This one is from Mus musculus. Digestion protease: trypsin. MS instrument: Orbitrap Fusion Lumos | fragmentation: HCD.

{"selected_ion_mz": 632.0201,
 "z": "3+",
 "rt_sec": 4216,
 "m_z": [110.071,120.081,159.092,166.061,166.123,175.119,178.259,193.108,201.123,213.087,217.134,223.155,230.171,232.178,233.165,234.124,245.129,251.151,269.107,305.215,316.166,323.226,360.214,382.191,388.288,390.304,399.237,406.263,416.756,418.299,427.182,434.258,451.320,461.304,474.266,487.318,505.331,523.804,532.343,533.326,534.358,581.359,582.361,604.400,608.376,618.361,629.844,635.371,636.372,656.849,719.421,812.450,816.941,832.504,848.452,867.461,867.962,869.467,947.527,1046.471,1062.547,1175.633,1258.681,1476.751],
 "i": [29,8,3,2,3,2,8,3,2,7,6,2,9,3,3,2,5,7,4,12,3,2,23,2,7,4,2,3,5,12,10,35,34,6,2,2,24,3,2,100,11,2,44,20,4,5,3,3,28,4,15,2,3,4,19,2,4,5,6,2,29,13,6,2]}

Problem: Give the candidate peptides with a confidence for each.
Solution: [+304.2071]-ISMPDVDLHMK[+304.2071]
Assignment confidence: 99%

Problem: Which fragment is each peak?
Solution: {"582.36": "y2", "451.32": "y1", "1062.55": "b7", "110.07": "imm. H", "636.37": "b3", "505.33": "b2", "360.21": "y3^2", "848.45": "b5", "719.42": "y3", "1175.63": "b8", "418.30": "b1", "305.22": "whole tag", "427.18": "internal-PDVD", "213.09": "internal-PD", "251.15": "internal-LH", "1258.68": "y8", "947.53": "b6", "416.76": "y4^2", "618.36": "b3-18", "608.38": "a3", "390.30": "a1", "656.85": "b9^2", "832.50": "y4", "269.11": "internal-HM", "523.80": "y6^2", "629.84": "y8^2", "487.32": "b2-18", "223.16": "internal-LH-28", "474.27": "y5^2", "1476.75": "y10", "382.19": "internal-LHM"}

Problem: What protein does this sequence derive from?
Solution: AHNAK nucleoprotein (Ahnak, E9Q616), residues 945 to 955.

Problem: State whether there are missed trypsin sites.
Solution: Missed sites: 0.